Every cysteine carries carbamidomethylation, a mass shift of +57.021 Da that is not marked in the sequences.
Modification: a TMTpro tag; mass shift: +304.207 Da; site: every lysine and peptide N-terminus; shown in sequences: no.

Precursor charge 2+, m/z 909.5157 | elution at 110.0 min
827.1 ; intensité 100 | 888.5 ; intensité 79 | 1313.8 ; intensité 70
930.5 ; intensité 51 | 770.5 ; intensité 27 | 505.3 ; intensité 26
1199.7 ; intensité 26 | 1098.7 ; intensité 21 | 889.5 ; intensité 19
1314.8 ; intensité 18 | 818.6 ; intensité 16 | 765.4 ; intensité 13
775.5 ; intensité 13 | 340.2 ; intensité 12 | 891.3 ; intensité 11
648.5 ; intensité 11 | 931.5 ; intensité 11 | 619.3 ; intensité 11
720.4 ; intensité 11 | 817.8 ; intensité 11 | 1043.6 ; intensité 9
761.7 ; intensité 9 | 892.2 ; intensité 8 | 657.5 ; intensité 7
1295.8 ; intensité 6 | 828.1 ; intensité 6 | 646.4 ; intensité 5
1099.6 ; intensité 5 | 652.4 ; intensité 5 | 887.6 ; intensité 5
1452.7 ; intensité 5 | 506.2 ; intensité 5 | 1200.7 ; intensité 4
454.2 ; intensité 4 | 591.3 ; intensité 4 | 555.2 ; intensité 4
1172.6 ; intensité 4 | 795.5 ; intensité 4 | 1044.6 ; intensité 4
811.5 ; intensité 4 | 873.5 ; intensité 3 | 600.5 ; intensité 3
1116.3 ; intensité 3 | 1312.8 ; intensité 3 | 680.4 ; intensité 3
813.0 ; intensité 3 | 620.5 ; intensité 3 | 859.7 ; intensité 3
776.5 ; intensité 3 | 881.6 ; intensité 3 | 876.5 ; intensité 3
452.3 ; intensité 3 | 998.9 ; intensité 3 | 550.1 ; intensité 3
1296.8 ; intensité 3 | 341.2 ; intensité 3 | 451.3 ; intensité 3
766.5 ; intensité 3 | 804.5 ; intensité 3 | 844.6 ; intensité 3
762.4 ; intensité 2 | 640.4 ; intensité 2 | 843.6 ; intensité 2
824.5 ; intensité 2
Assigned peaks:
b5+: 888.5
b9+: 1313.8
y8+: 930.5
y4+: 505.3
b8+: 1199.7
b7+: 1098.7
b5+ iso1: 889.5
b9+ iso1: 1314.8
b4+: 775.5
y8+ iso1: 931.5
y5+: 619.3
y6+: 720.4
y9+: 1043.6
b9-H2O+: 1295.8
b3+: 646.4
b7+ iso1: 1099.6
y4+ iso1: 506.2
b8+ iso1: 1200.7
y10+: 1172.6
y9+ iso1: 1044.6
y5+ iso1: 620.5
b4+ iso1: 776.5
Match: EVIELPLTNPELF
Chance of being right: 99%
Modifications: only the fixed ones | Molecular formula: C79[13C]7H137N15[15N]2O25 | Calculated mass: 1817.0147 Da | Mass error: +1.2 ppm | Backbone bonds with an ion: 6 of 12 | From protein: 26S proteasome regulatory subunit 10B (PSMC6, P62333) | Termini: one end was not made by the enzyme | Order taken from the database: E1-I3, P6-L7, P10-F13

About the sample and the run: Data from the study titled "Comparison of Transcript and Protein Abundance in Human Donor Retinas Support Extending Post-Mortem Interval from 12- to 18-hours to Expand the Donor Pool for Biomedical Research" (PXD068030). Source organism: Homo sapiens. Recorded for this sample: material: retina (macular punch inferior to fovea); mixed in multiplex: post-mortem interval 12 h and 18 h, 7 donors; fraction: high pH fraction 23% acetonitrile. Enzymatic digestion was performed using trypsin. Fragmentation: CID; instrument: Orbitrap Eclipse. Low-resolution MS/MS; allow 0.5 m/z on fragment masses.